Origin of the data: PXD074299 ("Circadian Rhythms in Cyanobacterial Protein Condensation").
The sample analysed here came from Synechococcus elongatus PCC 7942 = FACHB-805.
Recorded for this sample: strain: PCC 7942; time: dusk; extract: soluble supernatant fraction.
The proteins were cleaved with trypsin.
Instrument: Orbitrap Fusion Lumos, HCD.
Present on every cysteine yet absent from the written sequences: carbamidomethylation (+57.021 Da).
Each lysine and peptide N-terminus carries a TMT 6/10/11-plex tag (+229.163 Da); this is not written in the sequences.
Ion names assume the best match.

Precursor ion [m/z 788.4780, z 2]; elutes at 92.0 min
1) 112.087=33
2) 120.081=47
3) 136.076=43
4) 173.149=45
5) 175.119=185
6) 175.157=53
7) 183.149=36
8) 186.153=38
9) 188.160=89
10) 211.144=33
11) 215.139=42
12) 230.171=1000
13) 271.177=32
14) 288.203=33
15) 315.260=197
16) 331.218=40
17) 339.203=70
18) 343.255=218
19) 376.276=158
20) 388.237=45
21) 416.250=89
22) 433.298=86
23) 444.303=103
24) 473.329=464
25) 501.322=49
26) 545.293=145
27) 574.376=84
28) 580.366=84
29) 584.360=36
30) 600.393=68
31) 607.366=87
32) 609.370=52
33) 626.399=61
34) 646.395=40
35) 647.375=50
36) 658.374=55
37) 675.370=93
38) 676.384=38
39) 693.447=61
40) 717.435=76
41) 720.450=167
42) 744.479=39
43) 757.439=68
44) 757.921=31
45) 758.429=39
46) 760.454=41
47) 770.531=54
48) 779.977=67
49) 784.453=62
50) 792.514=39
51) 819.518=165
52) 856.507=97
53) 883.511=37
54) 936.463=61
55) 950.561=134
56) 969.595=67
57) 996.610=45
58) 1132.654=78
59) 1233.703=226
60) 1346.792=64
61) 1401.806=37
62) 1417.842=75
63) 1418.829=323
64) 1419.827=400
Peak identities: R-17 immonium = 112.087, Y immonium = 136.076, y1 = 175.119, whole tag = 230.171, y2-17 = 271.177, y2 = 288.203, a1 = 315.260, internal PIQ = 339.203, b1 = 343.255, b2 = 444.303, b3 = 607.366, y5-17 = 609.370, y5 = 626.399, b4 = 720.450, y6 = 757.439, y6 13C = 758.429, b5 = 819.518, y7 = 856.507, b6 = 950.561, y8 = 969.595, y9 = 1132.654, y10 = 1233.703
Best match: ITYLVMPIQLR
Probability: 0.99
PTMs: only the fixed ones | Monoisotopic mass: 1574.9421 Da | Matched intensity: 47% | Neutral mass: 1574.941 Da | Residues whose order the peaks leave open: P7-Q9